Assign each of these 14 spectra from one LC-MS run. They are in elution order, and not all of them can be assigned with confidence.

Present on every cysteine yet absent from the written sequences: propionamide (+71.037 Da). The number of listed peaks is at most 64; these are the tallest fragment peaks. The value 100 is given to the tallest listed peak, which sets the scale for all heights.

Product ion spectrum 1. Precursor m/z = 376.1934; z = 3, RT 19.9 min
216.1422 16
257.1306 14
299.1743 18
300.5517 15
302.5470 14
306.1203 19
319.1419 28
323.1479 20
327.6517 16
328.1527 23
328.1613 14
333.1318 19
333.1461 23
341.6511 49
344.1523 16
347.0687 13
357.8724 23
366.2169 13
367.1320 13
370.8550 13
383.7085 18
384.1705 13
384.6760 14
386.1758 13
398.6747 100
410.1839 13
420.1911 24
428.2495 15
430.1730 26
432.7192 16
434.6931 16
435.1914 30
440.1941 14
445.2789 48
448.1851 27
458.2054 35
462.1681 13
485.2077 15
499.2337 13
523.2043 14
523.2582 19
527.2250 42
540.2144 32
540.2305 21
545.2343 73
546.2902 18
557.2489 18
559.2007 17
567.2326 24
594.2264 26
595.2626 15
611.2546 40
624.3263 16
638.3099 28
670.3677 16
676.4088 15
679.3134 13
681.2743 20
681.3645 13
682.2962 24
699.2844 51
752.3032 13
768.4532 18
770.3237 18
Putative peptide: none found

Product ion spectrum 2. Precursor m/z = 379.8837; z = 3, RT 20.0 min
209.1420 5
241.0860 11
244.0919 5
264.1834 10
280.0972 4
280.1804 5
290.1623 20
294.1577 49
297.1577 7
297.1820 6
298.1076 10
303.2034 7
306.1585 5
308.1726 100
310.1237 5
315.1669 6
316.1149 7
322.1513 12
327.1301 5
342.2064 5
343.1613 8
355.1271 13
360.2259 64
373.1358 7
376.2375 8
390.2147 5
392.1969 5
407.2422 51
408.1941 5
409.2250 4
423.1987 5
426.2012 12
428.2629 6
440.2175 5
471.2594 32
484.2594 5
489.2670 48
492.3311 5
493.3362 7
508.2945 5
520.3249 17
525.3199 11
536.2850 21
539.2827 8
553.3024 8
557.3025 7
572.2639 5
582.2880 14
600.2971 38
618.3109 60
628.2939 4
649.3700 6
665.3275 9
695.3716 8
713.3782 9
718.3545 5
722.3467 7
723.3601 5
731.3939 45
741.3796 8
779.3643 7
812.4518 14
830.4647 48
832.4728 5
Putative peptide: no confident match

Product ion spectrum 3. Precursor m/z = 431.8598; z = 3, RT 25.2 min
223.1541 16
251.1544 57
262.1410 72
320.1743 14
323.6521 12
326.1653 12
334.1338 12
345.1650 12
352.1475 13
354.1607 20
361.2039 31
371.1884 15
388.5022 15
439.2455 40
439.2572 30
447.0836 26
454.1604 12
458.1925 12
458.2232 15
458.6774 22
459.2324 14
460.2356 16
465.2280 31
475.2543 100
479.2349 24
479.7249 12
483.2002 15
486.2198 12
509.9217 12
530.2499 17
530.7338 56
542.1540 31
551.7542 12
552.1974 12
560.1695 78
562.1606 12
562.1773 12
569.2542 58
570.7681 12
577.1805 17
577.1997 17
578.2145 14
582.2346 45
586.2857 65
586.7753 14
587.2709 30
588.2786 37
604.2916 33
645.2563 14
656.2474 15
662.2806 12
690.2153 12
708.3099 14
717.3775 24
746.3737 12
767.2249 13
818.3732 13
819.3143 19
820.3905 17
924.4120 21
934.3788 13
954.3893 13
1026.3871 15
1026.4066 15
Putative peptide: unidentified

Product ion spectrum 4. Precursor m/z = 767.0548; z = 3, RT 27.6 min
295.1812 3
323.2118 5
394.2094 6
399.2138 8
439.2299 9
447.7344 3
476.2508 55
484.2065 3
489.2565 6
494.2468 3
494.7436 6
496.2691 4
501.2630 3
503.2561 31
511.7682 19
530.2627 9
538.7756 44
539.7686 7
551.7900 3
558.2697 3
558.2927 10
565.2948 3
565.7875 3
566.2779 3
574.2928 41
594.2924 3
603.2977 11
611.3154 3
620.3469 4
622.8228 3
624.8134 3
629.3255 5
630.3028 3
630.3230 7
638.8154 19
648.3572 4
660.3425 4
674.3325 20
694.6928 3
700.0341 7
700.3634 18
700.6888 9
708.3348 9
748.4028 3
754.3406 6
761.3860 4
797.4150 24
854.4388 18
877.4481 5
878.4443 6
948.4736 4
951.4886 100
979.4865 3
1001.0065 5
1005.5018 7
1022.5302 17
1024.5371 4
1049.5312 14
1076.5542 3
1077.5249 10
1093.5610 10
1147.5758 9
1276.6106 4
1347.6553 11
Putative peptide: none found
Several fragments fit a peptide of similar m/z: AEPPKAPEQEQAAPGPAAGGEAPK, 3+, precursor 766.72. Ions: y5 501.26, y7 629.33, y8 700.36, y9 797.42, y10 854.44, b9 948.47, y11 951.49, y12 1022.53, b10 1077.52, y13 1093.56, b12 1276.61, b13 1347.66

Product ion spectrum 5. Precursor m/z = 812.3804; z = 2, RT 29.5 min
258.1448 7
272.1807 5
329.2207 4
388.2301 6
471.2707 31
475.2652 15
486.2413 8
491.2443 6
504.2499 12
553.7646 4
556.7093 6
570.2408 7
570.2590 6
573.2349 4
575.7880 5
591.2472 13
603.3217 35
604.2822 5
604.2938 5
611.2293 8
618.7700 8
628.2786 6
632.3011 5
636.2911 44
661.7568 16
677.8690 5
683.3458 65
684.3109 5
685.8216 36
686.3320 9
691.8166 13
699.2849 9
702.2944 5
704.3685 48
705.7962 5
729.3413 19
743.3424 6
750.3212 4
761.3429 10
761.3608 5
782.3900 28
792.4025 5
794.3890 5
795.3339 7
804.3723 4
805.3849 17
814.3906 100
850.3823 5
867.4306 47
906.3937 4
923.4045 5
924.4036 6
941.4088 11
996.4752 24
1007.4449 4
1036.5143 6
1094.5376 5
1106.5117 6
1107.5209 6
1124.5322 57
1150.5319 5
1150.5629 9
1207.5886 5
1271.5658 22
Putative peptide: ELGCGGPQQPDPAAGR
Conf.: more likely than not, 65%
Fragment matches:
ion	m/z
y7	683.35
y5	471.27
b9	941.41
y12	1150.56
b8-H2O	795.33
b6-H2O	570.24
b9-NH3	924.40
y10	1036.51
b9-H2O	923.40
y12++	575.79
y8-NH3	794.39

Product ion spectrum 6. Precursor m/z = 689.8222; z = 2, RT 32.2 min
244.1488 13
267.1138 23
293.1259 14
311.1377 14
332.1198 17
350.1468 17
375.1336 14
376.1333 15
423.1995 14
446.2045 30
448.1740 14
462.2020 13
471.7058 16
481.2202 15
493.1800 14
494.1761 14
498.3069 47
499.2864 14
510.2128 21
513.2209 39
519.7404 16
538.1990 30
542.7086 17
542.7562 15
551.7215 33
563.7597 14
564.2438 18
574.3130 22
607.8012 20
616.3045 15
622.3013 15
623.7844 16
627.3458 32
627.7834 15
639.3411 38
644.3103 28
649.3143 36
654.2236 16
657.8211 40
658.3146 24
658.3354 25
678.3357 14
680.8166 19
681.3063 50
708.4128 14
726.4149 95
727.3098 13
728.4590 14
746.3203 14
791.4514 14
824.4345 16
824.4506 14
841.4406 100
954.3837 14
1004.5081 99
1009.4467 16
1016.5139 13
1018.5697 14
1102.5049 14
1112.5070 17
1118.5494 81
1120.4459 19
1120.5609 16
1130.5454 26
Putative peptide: unidentified

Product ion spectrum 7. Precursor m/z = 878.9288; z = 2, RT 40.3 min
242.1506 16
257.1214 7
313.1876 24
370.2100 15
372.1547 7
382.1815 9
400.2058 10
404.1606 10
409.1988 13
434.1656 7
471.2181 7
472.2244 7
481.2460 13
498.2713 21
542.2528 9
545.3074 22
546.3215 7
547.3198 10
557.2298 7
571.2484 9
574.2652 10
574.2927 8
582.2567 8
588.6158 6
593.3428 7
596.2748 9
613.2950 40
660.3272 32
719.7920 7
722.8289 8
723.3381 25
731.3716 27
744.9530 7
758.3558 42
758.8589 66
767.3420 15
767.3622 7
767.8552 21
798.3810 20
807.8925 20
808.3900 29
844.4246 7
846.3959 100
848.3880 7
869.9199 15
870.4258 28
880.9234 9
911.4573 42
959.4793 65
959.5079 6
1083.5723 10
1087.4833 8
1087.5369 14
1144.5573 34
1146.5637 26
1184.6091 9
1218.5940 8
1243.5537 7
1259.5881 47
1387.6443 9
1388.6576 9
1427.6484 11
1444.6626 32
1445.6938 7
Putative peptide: unknown

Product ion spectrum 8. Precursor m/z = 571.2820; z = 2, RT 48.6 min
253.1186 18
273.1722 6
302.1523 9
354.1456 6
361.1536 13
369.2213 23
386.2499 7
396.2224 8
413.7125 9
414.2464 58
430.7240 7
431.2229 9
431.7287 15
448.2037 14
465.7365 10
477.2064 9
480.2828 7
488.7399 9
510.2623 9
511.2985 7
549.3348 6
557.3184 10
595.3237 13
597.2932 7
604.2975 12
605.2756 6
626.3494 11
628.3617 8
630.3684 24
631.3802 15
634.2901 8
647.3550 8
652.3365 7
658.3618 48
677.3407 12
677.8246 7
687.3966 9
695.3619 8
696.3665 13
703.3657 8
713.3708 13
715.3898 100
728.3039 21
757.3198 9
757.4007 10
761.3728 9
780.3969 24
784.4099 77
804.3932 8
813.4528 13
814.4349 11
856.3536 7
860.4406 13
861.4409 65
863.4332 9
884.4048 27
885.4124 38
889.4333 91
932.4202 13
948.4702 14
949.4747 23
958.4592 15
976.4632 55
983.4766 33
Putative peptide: none found

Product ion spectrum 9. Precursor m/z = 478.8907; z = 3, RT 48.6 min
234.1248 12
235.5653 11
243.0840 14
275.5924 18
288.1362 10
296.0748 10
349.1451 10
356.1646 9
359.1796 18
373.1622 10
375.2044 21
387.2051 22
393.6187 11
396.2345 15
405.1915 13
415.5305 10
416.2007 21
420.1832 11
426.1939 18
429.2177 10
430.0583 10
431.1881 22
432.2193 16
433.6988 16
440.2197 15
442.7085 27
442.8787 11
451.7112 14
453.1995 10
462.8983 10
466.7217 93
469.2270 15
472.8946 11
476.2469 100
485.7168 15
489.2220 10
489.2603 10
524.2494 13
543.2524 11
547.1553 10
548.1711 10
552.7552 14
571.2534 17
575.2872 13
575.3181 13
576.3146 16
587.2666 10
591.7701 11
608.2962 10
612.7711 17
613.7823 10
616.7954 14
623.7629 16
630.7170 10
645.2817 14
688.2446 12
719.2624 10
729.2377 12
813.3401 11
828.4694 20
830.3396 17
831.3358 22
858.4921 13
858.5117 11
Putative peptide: unidentified

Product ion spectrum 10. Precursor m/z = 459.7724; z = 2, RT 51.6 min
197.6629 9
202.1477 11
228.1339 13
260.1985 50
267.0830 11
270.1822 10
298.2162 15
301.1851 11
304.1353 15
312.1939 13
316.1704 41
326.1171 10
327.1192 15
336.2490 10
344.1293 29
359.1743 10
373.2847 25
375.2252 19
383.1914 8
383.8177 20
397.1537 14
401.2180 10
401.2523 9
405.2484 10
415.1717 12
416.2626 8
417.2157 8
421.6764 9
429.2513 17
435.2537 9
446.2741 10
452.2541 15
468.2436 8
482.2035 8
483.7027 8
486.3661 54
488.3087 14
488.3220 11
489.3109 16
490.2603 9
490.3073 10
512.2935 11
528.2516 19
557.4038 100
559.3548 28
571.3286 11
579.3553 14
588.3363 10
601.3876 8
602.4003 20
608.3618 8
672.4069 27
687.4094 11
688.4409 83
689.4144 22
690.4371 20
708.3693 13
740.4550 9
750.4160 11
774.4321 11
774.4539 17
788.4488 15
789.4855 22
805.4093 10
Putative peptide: ETMALILK
Conf.: almost certain, 98%
Elemental formula: C41H75N9O12S
Calculated mass: 917.5256 Da
Precursor mass error: +5.1 ppm
Bonds covered: 6 of 7
Fragment matches:
ion	m/z
y5	557.40
y6	688.44
y4	486.37
y2	260.20
internal MAL	316.17
b3-H2O	344.13
y3	373.28
y7	789.49
b5-H2O	528.25
internal MALI	429.25
internal TMA	304.14
b4-H2O	415.17
internal TMAL	417.22

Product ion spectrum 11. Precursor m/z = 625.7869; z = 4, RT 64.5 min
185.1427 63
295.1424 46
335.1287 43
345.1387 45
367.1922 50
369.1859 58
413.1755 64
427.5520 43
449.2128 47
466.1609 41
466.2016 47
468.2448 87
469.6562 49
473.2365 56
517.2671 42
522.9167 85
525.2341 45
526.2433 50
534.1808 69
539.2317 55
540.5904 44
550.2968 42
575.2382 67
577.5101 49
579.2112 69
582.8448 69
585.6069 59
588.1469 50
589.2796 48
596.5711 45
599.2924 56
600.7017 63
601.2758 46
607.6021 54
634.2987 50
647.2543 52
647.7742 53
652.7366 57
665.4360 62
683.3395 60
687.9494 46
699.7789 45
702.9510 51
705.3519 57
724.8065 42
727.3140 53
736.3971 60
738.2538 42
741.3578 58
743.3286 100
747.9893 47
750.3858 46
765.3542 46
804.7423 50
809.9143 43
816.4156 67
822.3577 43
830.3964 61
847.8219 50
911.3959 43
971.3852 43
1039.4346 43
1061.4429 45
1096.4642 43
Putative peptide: no peptide assigned

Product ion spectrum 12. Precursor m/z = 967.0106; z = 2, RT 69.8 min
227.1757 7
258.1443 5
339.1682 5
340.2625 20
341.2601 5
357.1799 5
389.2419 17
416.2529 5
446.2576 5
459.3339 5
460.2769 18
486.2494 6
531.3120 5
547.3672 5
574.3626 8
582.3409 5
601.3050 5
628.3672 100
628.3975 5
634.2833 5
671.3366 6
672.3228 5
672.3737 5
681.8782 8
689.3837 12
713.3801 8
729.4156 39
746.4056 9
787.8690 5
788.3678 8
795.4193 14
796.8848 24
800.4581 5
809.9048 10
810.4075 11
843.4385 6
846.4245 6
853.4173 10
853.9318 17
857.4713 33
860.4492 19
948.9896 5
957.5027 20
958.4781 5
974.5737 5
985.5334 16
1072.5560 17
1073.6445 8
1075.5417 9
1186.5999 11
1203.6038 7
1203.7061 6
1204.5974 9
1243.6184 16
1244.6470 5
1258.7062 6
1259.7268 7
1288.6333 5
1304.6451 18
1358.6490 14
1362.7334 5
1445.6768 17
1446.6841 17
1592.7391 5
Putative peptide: unknown

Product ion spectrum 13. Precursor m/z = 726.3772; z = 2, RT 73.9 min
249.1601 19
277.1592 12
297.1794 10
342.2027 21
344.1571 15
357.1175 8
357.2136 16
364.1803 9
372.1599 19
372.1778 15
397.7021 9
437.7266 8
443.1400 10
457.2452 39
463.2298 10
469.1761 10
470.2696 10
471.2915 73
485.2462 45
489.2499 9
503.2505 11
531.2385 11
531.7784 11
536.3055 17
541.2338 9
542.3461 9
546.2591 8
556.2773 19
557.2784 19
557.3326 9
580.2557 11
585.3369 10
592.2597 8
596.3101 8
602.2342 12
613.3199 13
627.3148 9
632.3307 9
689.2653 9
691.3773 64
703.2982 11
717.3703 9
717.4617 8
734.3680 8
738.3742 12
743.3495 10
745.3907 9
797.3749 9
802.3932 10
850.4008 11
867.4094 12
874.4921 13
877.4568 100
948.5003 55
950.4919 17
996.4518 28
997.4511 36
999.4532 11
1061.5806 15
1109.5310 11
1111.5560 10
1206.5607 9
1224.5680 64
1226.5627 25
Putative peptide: not identified

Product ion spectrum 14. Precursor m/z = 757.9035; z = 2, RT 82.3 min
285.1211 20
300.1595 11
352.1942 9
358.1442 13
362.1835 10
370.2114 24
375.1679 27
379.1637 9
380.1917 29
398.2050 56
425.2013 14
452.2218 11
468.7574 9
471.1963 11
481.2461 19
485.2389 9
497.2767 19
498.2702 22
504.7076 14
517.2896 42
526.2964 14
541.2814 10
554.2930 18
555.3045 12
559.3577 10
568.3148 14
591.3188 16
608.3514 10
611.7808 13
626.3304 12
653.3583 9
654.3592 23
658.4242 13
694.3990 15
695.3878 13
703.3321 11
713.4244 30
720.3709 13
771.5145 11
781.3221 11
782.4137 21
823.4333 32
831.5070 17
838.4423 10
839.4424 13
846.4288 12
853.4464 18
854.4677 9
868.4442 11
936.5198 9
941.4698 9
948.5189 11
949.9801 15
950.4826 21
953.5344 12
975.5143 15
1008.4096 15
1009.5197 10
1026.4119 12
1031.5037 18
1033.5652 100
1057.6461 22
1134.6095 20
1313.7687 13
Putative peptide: unassigned

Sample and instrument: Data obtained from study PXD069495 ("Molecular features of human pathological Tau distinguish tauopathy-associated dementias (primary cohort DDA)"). The biological source of the sample is Homo sapiens. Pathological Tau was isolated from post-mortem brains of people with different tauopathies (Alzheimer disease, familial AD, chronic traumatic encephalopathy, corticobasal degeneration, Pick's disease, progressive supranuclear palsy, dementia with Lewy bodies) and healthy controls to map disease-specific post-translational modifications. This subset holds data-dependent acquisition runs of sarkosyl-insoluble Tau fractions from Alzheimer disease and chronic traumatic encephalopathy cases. Proteins were cut into peptides with trypsin. MS used: timsTOF Pro.